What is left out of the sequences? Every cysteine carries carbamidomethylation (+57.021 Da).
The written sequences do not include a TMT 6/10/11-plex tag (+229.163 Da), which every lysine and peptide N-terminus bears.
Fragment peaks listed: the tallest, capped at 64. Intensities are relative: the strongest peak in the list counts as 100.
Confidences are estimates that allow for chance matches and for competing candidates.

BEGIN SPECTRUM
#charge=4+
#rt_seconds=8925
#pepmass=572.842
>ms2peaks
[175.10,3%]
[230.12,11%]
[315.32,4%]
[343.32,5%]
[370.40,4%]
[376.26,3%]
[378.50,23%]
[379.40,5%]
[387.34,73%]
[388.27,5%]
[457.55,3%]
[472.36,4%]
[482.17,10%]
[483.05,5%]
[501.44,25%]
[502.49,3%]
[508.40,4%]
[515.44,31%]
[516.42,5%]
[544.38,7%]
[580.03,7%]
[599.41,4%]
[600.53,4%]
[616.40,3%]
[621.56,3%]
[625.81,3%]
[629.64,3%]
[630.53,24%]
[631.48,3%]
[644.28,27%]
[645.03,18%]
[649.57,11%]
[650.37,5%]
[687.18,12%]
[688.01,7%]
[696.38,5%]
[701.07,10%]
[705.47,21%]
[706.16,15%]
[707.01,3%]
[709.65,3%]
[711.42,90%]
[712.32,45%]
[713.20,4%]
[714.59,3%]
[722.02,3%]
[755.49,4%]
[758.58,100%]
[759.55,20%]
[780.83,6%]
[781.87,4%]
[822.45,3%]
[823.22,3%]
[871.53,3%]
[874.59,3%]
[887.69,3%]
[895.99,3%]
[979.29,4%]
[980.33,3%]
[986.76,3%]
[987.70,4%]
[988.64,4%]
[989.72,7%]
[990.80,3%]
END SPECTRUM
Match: IAE[Methyl]KDEEIDQLKR, probability 80%
Ions assigned: 175.10 y1 | 387.34 y4++ | 501.44 y6++ | 630.53 y8++ | 649.57 y12+++ | 343.32 b1 | 515.44 b5++ | 580.03 b6++ | 644.28 b7++ | 701.07 b8++ | 758.58 b9++ | 822.45 b10++ | 705.47 b12+++ | 871.53 y5-NH3 | 315.32 a1

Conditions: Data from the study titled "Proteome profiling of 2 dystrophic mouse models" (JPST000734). Sample organism: Mus musculus. Recorded for this sample: strain: C57BL/6 background; material: tibialis anterior muscle; health: mixed: healthy and Duchenne muscular dystrophy models; time: 80 weeks of age; multiplexed genotypes: wild type, mdx, mdx52 (3 mice each). The proteins underwent trypsin digestion. MS2 spectra: CID, acquired on Q Exactive. Low-resolution MS/MS; allow 0.5 m/z on fragment masses.